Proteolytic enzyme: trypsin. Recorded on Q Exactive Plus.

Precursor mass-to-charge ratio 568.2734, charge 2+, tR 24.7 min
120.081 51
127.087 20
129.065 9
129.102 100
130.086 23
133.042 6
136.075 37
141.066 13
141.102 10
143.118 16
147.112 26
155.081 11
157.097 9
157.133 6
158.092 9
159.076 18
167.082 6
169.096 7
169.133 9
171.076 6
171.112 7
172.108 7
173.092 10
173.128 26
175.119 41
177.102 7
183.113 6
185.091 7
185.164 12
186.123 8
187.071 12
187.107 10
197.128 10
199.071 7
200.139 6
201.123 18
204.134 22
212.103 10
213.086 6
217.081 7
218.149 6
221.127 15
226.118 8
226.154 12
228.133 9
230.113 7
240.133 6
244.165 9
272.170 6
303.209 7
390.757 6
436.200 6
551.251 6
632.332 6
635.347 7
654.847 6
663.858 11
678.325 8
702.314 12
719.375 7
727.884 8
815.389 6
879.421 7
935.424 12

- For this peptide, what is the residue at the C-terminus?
  Arginine (R).

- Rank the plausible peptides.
  SIEQIETC(cam)R, probability 95%

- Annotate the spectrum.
  175.119 is y1, 436.200 is y3, 678.325 is y5, 935.424 is y7, 201.123 is b2, 158.092 is y1-NH3, 183.113 is b2-H2O, 173.128 is a2, 133.042 is C(cam) immonium

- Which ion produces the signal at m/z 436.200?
  m/z 436.200 is identified as y3, representing the last 3 residues (TCR), charge 1+.

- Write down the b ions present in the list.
  b2.